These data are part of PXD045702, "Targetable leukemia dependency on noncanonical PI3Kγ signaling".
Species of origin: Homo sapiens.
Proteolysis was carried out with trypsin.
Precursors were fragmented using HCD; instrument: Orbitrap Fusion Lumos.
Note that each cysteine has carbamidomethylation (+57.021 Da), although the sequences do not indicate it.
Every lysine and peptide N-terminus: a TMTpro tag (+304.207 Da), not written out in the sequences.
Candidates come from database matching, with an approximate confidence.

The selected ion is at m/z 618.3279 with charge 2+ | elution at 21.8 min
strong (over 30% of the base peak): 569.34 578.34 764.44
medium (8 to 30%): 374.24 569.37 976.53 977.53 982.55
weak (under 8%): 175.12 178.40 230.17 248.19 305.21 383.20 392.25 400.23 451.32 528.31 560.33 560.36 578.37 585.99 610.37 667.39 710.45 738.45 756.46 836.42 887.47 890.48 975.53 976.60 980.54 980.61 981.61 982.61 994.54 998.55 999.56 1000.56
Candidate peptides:
- S(+79.97)PGPLPGAR, 99%
Mods: phosphorylation on S1
Molecular formula: C45[13C]7H88N13[15N]2O17P
Monoisotopic mass: 1234.6396 Da
Bonds covered: 5 of 8
Source protein: Insulin gene enhancer protein ISL-2 (ISL2, Q96A47)
Species: Homo sapiens
Precursor neutral mass: 1234.641 Da
Order not fixed by the main ion series: P4-L5, P6-A8
Peak labels: 175.12 y1 | 305.21 whole tag | 383.20 y4-NH3 | 400.23 y4 | 528.31 b3-H3PO4 | 569.34 parent-H3PO4 2+ | 610.37 y6 | 667.39 y7 | 738.45 b5-H3PO4 | 764.44 y8 | 836.42 b5